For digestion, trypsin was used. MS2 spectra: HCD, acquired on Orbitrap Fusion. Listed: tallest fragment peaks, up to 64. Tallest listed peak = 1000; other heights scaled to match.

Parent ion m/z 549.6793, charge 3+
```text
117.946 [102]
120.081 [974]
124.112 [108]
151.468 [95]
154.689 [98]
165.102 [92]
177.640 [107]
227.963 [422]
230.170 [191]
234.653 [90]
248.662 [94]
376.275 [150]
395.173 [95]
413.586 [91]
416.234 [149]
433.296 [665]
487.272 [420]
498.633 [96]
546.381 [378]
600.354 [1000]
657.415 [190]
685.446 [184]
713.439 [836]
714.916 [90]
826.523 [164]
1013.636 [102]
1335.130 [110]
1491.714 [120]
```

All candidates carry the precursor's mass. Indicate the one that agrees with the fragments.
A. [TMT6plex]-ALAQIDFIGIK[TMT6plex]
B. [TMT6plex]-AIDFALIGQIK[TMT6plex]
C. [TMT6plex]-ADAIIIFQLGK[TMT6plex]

Pick C, [TMT6plex]-ADAIIIFQLGK[TMT6plex].

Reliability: 0.99
Fragment annotation:
- b_4, 600.354
- imm(F), 120.081
- b_5, 713.439
- y_2, 433.296
- b_3, 487.272
- y_3, 546.381
- tag ion, 230.170
- y_4-NH3, 657.415
- a_5, 685.446
- b_6, 826.523
- y_1, 376.275
- b_2, 416.234